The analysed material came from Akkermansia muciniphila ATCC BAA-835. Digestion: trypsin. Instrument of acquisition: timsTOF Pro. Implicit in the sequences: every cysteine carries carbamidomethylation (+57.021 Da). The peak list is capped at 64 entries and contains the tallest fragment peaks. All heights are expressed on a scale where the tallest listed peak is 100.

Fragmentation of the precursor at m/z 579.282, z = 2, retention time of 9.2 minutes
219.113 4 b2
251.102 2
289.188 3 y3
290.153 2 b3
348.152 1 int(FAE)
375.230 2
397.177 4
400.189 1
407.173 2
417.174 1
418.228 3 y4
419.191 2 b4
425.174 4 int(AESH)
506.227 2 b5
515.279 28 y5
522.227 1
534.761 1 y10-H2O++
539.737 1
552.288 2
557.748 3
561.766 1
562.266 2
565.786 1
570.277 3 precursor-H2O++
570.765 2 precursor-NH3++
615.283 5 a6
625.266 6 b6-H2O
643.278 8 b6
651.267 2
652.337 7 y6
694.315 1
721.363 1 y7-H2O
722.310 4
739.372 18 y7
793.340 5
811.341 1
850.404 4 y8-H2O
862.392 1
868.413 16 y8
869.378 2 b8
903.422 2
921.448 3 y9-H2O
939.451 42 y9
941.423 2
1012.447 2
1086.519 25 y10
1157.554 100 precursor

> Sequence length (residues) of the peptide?
Number of residues: 11.

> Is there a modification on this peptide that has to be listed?
No modifications to list.

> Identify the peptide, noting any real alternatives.
AFAESHPEAAK
Certainty: confident, 99%
Lower-ranked matches: none in contention

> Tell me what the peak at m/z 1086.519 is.
mz=1086.519; ion=y10; description=the last 10 residues (FAESHPEAAK), charge 1+

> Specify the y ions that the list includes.
y3, y4, y5, y6, y7, y8, y9 and y10.

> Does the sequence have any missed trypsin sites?
No.

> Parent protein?
LL-diaminopimelate aminotransferase (Amuc_1185, B2URC5), residues 144 to 154.